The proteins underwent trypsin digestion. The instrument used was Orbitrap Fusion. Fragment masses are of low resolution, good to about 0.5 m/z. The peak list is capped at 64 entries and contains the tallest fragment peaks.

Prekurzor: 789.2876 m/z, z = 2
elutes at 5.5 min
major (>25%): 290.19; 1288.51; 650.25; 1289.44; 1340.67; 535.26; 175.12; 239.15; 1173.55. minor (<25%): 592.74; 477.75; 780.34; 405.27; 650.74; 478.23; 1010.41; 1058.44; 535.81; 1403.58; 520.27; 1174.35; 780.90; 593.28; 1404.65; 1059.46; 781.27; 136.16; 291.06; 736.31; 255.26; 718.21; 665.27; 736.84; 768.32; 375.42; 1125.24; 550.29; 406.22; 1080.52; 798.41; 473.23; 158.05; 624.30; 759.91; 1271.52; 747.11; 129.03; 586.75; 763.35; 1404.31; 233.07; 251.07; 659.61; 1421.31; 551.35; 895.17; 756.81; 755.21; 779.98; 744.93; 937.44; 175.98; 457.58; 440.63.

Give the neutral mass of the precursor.
Evaluating 2 × (m/z − 1.00728) gives 1576.561 Da.

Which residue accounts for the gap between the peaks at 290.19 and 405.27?
The spacing of 115.08 matches aspartate (D), whose residue mass is 115.03.

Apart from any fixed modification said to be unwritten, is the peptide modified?
None to report.

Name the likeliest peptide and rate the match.
YDDDDRYDDDDR (99%)

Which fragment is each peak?
mz,ion
175.12,y1
251.07,a2
290.19,y2
405.27,y3
406.22,y3 isotope
477.75,y7++
520.27,y4
535.26,y8++
592.74,y9++
624.30,b5
650.25,y10++
763.35,b6-NH3
798.41,y6
937.44,y7-NH3
1058.44,b8
1059.46,b8 isotope
1173.55,b9
1271.52,b10-NH3
1288.51,b10
1289.44,b10 isotope
1403.58,b11

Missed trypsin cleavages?
1; cleavage was missed after R6.

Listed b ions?
b5, b8, b9, b10 and b11.

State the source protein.
Periplasmic ligand-binding sensor protein (Nmar_0363, A9A475), residues 37 to 48.